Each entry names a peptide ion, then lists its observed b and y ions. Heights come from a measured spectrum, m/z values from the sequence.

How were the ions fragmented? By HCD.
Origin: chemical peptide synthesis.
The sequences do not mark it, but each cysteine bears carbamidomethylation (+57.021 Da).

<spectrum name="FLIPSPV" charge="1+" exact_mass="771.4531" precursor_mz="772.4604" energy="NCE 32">
<mz_values>558.33 512.31 471.30 399.22 374.24 302.17 261.16 215.14</mz_values>
<intensity_values>50 40 30 360 30 150 210 999</intensity_values>
<assignment>"b5" "y5" "b4" "y4" "b3" "y3" "b2" "y2"</assignment>
</spectrum>

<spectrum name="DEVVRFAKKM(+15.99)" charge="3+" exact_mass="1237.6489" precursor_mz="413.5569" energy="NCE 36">
<mz_values>640.35 599.31 562.32 497.80 493.28 448.26 422.24 398.73 344.15 294.15 245.08 166.05</mz_values>
<intensity_values>40 20 100 999 40 729 80 190 20 200 420 400</intensity_values>
<assignment>"y5" "b5" "y9^2" "y8^2" "y4" "y7^2" "y3" "y6^2" "b3" "y2" "b2" "y1"</assignment>
</spectrum>

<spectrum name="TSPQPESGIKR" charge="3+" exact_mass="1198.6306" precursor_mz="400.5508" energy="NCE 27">
<mz_values>914.51 786.45 689.39 560.35 549.80 506.28 473.32 457.76 416.30 393.73 345.20 303.21 280.68 237.16 189.09 175.12</mz_values>
<intensity_values>11 788 55 155 33 278 33 44 11 999 11 44 178 22 278 67</intensity_values>
<assignment>"y8" "y7" "y6" "y5" "y10^2" "y9^2" "y4" "y8^2" "y3" "y7^2" "y6^2" "y2" "y5^2" "y4^2" "b2" "y1"</assignment>
</spectrum>

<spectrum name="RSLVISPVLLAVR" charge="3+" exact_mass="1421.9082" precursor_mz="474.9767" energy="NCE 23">
<mz_values>965.61 854.55 852.53 767.51 670.46 656.41 575.37 571.39 569.38 539.85 484.32 483.31 458.31 456.29 427.78 426.77 384.26 377.23 357.22 345.22 328.71 286.20 285.19 274.19 229.66 175.12</mz_values>
<intensity_values>80 100 310 340 150 619 10 739 480 40 10 130 589 310 300 140 999 180 30 390 230 110 40 80 40 40</intensity_values>
<assignment>"b9" "y8" "b8" "y7" "y6" "b6" "b11^2" "y5" "b5" "b10^2" "y9^2" "b9^2" "y4" "b4" "y8^2" "b8^2" "y7^2" "b7^2" "b3" "y3" "b6^2" "y5^2" "b5^2" "y2" "y4^2" "y1"</assignment>
</spectrum>

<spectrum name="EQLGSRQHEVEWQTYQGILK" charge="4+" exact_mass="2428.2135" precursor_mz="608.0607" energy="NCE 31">
<mz_values>1479.70 1293.62 1164.58 1065.51 1028.98 950.53 936.46 854.91 822.47 804.38 799.41 740.35 724.71 721.42 671.35 667.31 647.31 582.79 568.81 558.36 544.28 533.26 515.25 468.74 430.30 411.74 373.28 361.22 260.20 258.11 147.11</mz_values>
<intensity_values>27 53 53 40 40 40 53 120 839 280 93 386 27 613 27 53 999 306 80 440 13 306 27 53 453 27 40 53 293 213 373</intensity_values>
<assignment>"b12" "b11" "b10" "b9" "b17^2" "y8" "b8" "b14^2" "y7" "b13^2" "b7" "b12^2" "y18^3" "y6" "b6" "b16^3" "b11^2" "b10^2" "y9^2" "y5" "y13^3" "b9^2" "b5" "b8^2" "y4" "y7^2" "y3" "y6^2" "y2" "b2" "y1"</assignment>
</spectrum>

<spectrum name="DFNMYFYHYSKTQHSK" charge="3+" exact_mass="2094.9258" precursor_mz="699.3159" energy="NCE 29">
<mz_values>1425.69 1278.62 1115.56 978.50 917.42 860.40 815.44 794.88 728.40 713.35 639.81 600.31 558.28 508.19 499.26 489.75 377.15 371.20 263.10 234.14 147.11</mz_values>
<intensity_values>30 60 150 230 999 569 160 839 30 470 250 70 290 20 30 30 370 50 310 70 70</intensity_values>
<assignment>"y11" "y10" "y9" "y8" "y14^2" "y13^2" "y7" "y12^2" "y6" "y11^2" "y10^2" "y5" "y9^2" "b4" "y4" "y8^2" "b3" "y3" "b2" "y2" "y1"</assignment>
</spectrum>

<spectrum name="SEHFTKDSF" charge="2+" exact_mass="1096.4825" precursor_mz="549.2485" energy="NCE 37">
<mz_values>932.41 881.42 845.38 744.36 730.35 602.26 597.29 505.73 501.21 496.24 466.71 441.21 423.19 365.68 354.14 253.12 217.08 166.09</mz_values>
<intensity_values>30 130 90 360 40 170 430 30 280 340 90 669 150 40 999 509 140 819</intensity_values>
<assignment>"b8" "y7" "b7" "y6" "b6" "b5" "y5" "y8^2" "b4" "y4" "b8^2" "y7^2" "b7^2" "b6^2" "b3" "y2" "b2" "y1"</assignment>
</spectrum>

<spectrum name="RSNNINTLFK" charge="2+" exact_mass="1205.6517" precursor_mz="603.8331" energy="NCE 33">
<mz_values>1060.55 1050.56 913.48 800.40 699.35 622.36 585.31 508.31 472.23 457.25 407.27 400.70 358.18 350.18 294.18 293.16 147.11</mz_values>
<intensity_values>328 29 913 999 442 43 385 71 285 14 114 557 29 128 913 100 585</intensity_values>
<assignment>"b9" "y9" "b8" "b7" "b6" "y5" "b5" "y4" "b4" "b8^2" "y3" "b7^2" "b3" "b6^2" "y2" "b5^2" "y1"</assignment>
</spectrum>

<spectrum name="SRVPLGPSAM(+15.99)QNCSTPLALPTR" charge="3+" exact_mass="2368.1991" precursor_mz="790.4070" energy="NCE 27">
<mz_values>1602.74 1254.63 1229.63 1140.58 1115.59 1014.01 1012.52 999.00 955.56 942.46 908.94 906.94 880.43 868.53 865.49 801.87 794.45 788.38 767.48 752.87 751.35 707.83 670.42 627.82 610.37 570.80 557.34 553.35 506.77 486.30 434.77 433.25 384.24 373.22 343.21 244.14 175.12</mz_values>
<intensity_values>61 61 91 61 151 91 121 61 242 121 91 61 61 212 121 151 61 30 999 61 30 272 30 91 151 61 182 303 61 242 61 30 272 605 303 61 30</intensity_values>
<assignment>"b15" "b12" "y11" "b11" "y10" "y19^2" "b10" "b19^2" "y9" "b18^2" "y17^2" "b17^2" "y16^2" "y8" "b9" "b15^2" "b8" "y14^2" "y7" "y13^2" "b14^2" "b13^2" "y6" "b12^2" "b6" "b11^2" "y5" "b5" "b10^2" "y4" "y8^2" "b9^2" "y7^2" "y3" "b3" "b2" "y1"</assignment>
</spectrum>

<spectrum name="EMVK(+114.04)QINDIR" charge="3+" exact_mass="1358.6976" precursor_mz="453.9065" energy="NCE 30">
<mz_values>1000.55 758.42 730.36 630.36 550.31 517.27 500.78 403.23 315.68 288.20 261.09 175.12</mz_values>
<intensity_values>10 170 10 360 50 759 90 170 10 999 60 150</intensity_values>
<assignment>"y7" "y6" "b5" "y5" "y8^2" "y4" "y7^2" "y3" "y5^2" "y2" "b2" "y1"</assignment>
</spectrum>

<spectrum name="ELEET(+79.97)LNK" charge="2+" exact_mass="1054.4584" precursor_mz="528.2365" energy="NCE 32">
<mz_values>926.42 813.34 795.32 684.30 555.25 463.72 374.24 372.18 261.16 243.13 147.11</mz_values>
<intensity_values>70 380 819 310 150 40 380 30 999 290 430</intensity_values>
<assignment>"y7" "y6" "b6" "y5" "y4" "y7^2" "y3" "b3" "y2" "b2" "y1"</assignment>
</spectrum>

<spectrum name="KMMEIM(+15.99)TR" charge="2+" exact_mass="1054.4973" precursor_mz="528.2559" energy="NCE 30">
<mz_values>927.41 796.37 665.33 536.29 520.23 423.20 398.69 391.18 276.17 260.14 175.12</mz_values>
<intensity_values>897 999 261 159 204 79 23 57 45 102 114</intensity_values>
<assignment>"y7" "y6" "y5" "y4" "b4" "y3" "y6^2" "b3" "y2" "b2" "y1"</assignment>
</spectrum>

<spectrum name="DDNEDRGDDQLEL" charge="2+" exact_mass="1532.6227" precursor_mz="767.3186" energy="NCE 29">
<mz_values>1402.54 1273.49 1189.53 1160.41 1060.49 1032.35 917.32 802.30 745.27 701.77 637.25 589.17 580.71 516.68 474.15 459.17 374.23 345.10 261.14 231.06 132.10</mz_values>
<intensity_values>121 593 22 999 55 373 132 77 66 33 187 11 318 143 55 11 55 44 154 88 110</intensity_values>
<assignment>"b12" "b11" "y10" "b10" "y9" "b9" "b8" "b7" "b6" "b12^2" "b11^2" "b5" "b10^2" "b9^2" "b4" "b8^2" "y3" "b3" "y2" "b2" "y1"</assignment>
</spectrum>